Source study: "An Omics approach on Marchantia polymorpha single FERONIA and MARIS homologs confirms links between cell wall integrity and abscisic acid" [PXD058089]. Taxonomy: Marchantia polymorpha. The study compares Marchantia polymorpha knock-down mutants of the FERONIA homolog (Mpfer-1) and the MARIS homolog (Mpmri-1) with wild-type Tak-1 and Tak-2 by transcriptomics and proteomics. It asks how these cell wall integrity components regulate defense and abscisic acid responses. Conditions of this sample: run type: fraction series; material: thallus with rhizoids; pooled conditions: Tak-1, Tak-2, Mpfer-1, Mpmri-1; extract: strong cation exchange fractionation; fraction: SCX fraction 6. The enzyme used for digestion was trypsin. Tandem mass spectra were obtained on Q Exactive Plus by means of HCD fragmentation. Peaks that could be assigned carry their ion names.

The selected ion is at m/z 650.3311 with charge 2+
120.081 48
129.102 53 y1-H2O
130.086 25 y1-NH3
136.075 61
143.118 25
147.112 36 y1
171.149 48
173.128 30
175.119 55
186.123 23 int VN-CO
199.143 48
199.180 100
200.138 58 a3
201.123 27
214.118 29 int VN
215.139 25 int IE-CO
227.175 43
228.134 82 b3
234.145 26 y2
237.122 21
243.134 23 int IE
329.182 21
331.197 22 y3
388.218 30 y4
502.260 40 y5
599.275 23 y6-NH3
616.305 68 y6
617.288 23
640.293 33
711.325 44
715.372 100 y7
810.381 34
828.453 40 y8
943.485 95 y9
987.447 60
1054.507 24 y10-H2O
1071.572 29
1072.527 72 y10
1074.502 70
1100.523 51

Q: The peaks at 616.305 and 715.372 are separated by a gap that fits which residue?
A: That is a gap of 99.067, so it matches valine (V) (residue mass 99.068).

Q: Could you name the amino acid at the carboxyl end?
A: Lysine (K).

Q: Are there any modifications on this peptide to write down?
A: No, nothing to report.

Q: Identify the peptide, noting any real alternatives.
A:
- GGIEDLVNNGPSK (99%)

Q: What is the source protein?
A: Uncharacterized protein (Mp_4g15740, A0AAF6BAA5), residues 200 to 212 (shared; other genes: 1).

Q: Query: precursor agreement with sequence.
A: Error +0.8 ppm vs. calculated m/z 650.3306.

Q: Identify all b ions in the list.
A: b3.